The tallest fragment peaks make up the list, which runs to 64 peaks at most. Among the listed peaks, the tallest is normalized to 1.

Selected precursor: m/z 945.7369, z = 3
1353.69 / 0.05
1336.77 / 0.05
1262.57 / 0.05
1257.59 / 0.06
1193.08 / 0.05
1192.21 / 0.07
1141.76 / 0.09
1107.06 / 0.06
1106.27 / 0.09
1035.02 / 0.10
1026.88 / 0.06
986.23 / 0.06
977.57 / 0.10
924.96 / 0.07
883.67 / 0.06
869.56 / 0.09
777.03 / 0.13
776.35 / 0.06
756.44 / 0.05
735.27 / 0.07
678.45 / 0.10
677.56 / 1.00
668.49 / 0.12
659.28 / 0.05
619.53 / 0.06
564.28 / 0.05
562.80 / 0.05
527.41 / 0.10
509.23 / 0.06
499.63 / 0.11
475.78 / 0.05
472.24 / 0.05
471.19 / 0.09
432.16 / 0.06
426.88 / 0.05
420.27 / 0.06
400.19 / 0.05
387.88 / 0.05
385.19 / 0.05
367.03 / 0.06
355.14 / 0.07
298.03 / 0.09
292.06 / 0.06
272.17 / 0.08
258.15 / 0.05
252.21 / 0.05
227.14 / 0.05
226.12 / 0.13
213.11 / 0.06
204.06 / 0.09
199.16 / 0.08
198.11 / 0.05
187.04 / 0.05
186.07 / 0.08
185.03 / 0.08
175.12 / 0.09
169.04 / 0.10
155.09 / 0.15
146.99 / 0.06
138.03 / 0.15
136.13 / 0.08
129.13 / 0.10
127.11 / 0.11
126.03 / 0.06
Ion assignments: y(1) +R 175.12, y(4) +GPA 400.19, y(5) +A 471.19, y(9) 2+ 499.63, y(10) 2+ +E 564.28, y(12) +PE 1353.69, y(12) 2+ 677.56, b(2) +GP 155.09, b(3) +A 226.12, b(4) +E 355.14, y(14)-H3PO4 2+ 776.35, y(18)-H3PO4 2+ 977.57, y(19)-H3PO4 2+ 1035.02, y(21)-H3PO4 2+ 1106.27, y(22)-H3PO4 2+ 1141.76, y(23)-H3PO4 2+ 1192.21, b(2)-NH3 138.03, b(6)-H2O 509.23, a(2) 127.11, a(3) 198.11, y(8) or y(16)-H3PO4 2+ 869.56
Peptide: GPAETAAADSEADT[Phospho]DPEEERIEAGPAR (prob. 0.80) or GPAETAAADS[Phospho]EADTDPEEERIEAGPAR (prob. 0.20)
Positional isomers that this scan does not fully resolve.
Taxon: Mus musculus | Precursor neutral mass: 2834.189 Da

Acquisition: organism=Mus musculus. Run on Orbitrap Fusion Lumos. The fragment scans are low resolution (about ±0.5 m/z).